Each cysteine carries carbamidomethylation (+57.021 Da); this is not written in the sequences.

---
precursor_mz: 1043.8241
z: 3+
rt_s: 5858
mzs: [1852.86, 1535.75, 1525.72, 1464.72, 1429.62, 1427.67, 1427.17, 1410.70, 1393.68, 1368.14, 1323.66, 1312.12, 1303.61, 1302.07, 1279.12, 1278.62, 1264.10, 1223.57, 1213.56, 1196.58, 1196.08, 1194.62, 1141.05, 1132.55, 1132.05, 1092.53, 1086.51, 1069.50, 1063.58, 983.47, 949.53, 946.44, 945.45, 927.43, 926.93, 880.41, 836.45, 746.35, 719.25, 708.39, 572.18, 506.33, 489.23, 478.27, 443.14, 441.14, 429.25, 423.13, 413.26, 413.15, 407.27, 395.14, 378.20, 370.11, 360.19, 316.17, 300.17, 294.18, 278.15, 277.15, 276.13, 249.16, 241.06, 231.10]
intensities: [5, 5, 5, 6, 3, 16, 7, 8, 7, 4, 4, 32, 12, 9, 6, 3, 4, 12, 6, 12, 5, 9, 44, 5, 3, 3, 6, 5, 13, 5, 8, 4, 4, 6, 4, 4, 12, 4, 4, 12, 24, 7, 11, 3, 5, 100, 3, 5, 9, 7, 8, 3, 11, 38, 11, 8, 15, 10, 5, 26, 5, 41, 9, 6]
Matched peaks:
- y2, 294.18
- y3, 407.27
- y4, 506.33
- y6, 708.39
- y7, 836.45
- y8, 949.53
- y9, 1063.58
- y10, 1194.62
- y11, 1323.66
- y12, 1410.70
- y13, 1525.72
- y18^2, 1069.50
- y23^2, 1312.12
- y25^2, 1427.17
- b2, 277.15
- b3, 378.20
- y12-17, 1393.68
- y23-17^2, 1303.61
- y24-17^2, 1368.14
- b3-18, 360.19
- b4-18, 489.23
- a2, 249.16
- y25^2 M+1, 1427.67
First choice: LYTEPSSTLHQEFADSEMNLQSDVLFK, 90%
Modified residues: none; Molecular formula: C138H209N33O48S; Backbone bonds with an ion: 15 of 26; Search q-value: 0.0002; Order not fixed by the main ion series: L1-Y2, P5-L9, H10-A14, S22-D23, F26-K27

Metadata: Sample source (organism): Porites lobata. Reciprocal transplant experiment with lobe coral colonies from a polluted nearshore site and a less polluted offshore site, testing whether the populations are locally adapted. Fragments of three colonies per population were back- or cross-transplanted for 30 days (4 origin-by-site treatments) and the coral host proteome was compared. Recorded for this sample: material: coral fragment; extract: host S9 post-mitochondrial protein fraction, tryptic digest. The digesting enzyme was trypsin. Instrument = Q Exactive; fragmentation = HCD.